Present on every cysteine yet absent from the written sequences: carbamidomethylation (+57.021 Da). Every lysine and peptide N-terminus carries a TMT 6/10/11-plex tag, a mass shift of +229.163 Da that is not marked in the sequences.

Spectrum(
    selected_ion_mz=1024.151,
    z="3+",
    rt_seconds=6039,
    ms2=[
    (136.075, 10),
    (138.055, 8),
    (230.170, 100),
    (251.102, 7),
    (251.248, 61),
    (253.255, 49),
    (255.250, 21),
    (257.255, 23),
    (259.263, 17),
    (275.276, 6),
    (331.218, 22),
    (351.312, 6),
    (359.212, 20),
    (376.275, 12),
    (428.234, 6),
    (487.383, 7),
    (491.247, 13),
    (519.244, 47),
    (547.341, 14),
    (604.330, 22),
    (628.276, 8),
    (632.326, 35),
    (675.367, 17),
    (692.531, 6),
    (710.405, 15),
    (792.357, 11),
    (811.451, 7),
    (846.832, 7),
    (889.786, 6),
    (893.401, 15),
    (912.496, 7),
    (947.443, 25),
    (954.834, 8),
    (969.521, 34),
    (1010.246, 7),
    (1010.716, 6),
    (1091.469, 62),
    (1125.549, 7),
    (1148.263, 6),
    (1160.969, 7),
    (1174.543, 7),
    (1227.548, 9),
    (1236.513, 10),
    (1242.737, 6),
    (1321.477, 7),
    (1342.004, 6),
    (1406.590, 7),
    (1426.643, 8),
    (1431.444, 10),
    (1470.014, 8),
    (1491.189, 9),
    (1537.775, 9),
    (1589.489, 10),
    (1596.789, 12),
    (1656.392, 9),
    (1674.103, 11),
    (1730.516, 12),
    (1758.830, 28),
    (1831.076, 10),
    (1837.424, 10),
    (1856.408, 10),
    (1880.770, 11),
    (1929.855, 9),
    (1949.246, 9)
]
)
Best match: ECICTM(ox)DYRPVCGVDGTTYGNK (prob. 0.45) or ECLCTM(ox)DYRPVCGVDGTTYGNK (prob. 0.45)
Observed mass: 3069.431 Da
Peak labels (top candidate): intact tag (230.170) | b(7)-CH4SO (1091.469) | b(2) (519.244) | b(3) (632.326) | y(7) (969.521) | a(3) (604.330) | a(1) (331.218) | b(1) (359.212) | y(4) (710.405) | b(5) (893.401) | y(3) (547.341) | a(2) (491.247) | y(1) (376.275) | y(13) (1596.789) | b(4) (792.357) | immonium Y (136.075) | internal PVCGVD (628.276) | y(5) (811.451) | y(6) (912.496)

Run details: Derived from Mytilus galloprovincialis. Digested with trypsin. Spectra from LTQ Orbitrap Elite.